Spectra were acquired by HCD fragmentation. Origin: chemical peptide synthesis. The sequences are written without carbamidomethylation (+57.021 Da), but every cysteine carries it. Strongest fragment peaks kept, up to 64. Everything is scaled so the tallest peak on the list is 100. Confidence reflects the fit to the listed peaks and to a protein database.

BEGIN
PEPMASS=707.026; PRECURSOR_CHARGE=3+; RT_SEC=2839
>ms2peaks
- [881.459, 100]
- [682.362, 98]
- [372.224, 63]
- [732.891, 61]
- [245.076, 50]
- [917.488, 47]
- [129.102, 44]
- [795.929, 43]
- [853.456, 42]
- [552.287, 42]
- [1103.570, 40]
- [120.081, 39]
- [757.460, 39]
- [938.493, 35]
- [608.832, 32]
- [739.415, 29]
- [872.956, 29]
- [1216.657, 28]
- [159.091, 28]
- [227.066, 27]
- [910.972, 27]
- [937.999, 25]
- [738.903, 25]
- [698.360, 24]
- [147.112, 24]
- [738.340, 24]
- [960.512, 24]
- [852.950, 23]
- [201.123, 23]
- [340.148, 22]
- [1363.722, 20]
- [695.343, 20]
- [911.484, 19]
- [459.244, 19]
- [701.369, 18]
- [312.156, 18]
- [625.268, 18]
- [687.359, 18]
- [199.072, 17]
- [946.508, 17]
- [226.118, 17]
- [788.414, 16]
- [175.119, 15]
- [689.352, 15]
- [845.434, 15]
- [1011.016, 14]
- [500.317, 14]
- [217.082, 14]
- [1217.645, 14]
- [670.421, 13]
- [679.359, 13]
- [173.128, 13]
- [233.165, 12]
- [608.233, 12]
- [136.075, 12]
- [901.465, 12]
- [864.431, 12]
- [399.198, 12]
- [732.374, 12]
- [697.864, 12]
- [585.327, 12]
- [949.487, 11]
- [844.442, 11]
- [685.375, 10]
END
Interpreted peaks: 147.11 is y1 +K, 372.22 is y3 +PQ, 500.32 is y4 +K, 670.42 is y6 +GL, 757.46 is y7 +S, 917.49 is y8 +C, 459.24 is y8(2+), 1103.57 is y9 +W, 552.29 is y9(2+), 1216.66 is y10 +L, 608.83 is y10(2+), 1363.72 is y11 +F, 682.36 is y11(2+), 738.90 is y12(2+) +I, 795.93 is y13(2+) +N, 852.95 is y14(2+) +N, 881.46 is y15(2+) +G, 938.00 is y16(2+) +L, 245.08 is b2 +ED, 129.10 is y1-H2O, 844.44 is y14-NH3(2+), 872.96 is y15-NH3(2+), 227.07 is b2-H2O, 340.15 is b3-H2O, 625.27 is b6-H2O, 738.34 is b7-H2O, 217.08 is a2, 226.12 is internal PQ, 399.20 is internal LGNN, 120.08 is Imm-F, 159.09 is Imm-W, 853.46 is y14(2+) M+1, 938.49 is y16(2+) M+1
Plausible peptides:
* EDLGNNIFLWCSGLKPQK | near certain, 99%
Modified residues: only the fixed ones; Cleavages seen: 14 of 17